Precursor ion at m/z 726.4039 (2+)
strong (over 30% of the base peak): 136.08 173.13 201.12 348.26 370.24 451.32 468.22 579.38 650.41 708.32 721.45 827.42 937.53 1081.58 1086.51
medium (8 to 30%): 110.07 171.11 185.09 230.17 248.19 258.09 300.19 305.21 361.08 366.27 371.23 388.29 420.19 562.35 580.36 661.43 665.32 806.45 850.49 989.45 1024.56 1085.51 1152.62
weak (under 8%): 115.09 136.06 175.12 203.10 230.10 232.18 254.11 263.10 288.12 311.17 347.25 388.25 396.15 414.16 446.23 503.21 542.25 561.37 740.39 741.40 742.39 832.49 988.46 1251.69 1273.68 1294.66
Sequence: TVVAGSSEAAQK[+304.2071]
Certainty: 0.99
Formula: C55[13C]7H107N15[15N]2O22
Bonds covered: 10 of 11
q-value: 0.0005
Stretches of unproven order: T1-V2
Fragment annotation: 171.11 -> int(VA); 173.13 -> a(2); 201.12 -> b(2); 288.12 -> int(SEA); 300.19 -> b(3); 305.21 -> intact tag; 371.23 -> b(4); 451.32 -> y(1); 561.37 -> y(2)-18; 562.35 -> y(2)-17; 579.38 -> y(2); 650.41 -> y(3); 721.45 -> y(4); 832.49 -> y(5)-18; 850.49 -> y(5); 937.53 -> y(6); 1024.56 -> y(7); 1081.58 -> y(8); 1152.62 -> y(9); 1251.69 -> y(10)

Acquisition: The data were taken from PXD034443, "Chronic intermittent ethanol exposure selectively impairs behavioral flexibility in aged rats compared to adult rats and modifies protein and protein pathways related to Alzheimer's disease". Sample origin: Rattus norvegicus. The sample: material: hippocampus; time: aged (70 weeks old at start); extract: phosphopeptide enrichment; tmt mix: ethanol gavage and water gavage rats; fraction: 5. The proteins had been digested by trypsin. The mass spectrometer was Q Exactive HF.